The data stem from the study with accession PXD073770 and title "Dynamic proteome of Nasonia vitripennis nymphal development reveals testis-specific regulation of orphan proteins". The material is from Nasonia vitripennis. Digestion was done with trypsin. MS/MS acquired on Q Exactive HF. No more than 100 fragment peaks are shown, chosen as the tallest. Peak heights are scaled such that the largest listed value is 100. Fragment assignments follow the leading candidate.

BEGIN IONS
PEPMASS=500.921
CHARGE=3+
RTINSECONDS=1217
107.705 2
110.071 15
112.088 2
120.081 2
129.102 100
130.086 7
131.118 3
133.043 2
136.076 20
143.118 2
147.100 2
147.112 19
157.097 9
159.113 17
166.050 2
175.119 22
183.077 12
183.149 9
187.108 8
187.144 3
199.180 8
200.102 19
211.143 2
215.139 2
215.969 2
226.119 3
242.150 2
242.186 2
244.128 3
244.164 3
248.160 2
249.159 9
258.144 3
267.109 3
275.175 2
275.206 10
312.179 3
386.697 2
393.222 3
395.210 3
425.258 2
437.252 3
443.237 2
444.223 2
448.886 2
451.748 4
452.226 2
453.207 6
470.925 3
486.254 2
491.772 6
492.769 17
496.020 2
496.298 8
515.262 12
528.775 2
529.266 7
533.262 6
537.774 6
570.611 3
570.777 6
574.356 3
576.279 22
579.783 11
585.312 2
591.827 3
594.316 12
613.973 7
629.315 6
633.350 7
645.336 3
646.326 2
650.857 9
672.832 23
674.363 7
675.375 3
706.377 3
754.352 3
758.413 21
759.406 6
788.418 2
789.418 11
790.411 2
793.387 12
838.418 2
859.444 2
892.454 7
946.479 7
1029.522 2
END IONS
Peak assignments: y1 +R at 175.119 | y2 +H at 312.179 | y3 +I at 425.258 | y4 +A at 496.298 | y5 +H at 633.350 | y6 +C(cam) at 793.387 | y7 +V at 892.454 | y8 +H at 1029.522 | y8++ at 515.262 | y9++ +E at 579.783 | y10++ +V at 629.315 | y11++ +S at 672.832 | b2 +GV at 157.097 | b3 +S at 244.128 | y9-H2O++ at 570.777 | b3-H2O at 226.119 | a2 at 129.102 | SVEH internal at 453.207 | imm(H) at 110.071 | imm(R-NH3) at 112.088 | imm(C(cam)) at 133.043
Ranking:
* GVSVEHVC(cam)HAIHR (prob. 99%)
PTMs: carbamidomethylation on C8; Elemental formula: C63H101N23O18S; Calculated mass: 1499.7416 Da; Share of listed intensity explained: 40%; Bonds covered: 11 of 12; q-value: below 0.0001; Precursor neutral mass: 1499.741 Da; Order not fixed by the main ion series: G1-V2